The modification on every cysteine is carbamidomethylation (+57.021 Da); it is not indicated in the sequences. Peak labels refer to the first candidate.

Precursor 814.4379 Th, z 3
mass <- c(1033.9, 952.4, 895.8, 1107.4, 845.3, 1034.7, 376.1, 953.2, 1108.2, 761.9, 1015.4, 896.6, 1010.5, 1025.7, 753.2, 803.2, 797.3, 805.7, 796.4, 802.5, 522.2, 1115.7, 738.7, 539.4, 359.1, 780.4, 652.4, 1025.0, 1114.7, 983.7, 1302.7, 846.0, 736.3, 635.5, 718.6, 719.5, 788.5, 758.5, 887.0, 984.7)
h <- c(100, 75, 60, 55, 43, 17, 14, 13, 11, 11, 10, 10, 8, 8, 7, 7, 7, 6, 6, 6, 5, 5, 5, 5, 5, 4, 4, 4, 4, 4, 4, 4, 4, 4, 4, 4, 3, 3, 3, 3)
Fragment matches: 796.4 is y14²⁺ | 845.3 is y15²⁺ | 895.8 is y16²⁺ | 952.4 is y17²⁺ | 1033.9 is y18²⁺ | 1107.4 is y19²⁺ | 376.1 is b3 | 539.4 is b4 | 652.4 is b5 | 359.1 is b3-NH3 | 522.2 is b4-NH3 | 736.3 is b6-NH3
Peptide: NNFYITPSGMLTKPQFDLVKK
Reliability: 90%
Alternative assignments: none close
PTMs: none
Share of listed intensity explained: 68%
Backbone bonds with an ion: 6 of 20
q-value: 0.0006

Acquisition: Source organism: Staphylococcus aureus subsp. aureus str. Newman. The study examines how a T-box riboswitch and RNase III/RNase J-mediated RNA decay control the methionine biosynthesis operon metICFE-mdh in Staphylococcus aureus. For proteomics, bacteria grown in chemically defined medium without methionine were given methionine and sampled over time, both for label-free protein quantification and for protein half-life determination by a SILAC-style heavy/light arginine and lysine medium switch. Proteins were proteolysed with trypsin. How were the ions fragmented? By CID. Fragment tolerance: 0.5 m/z.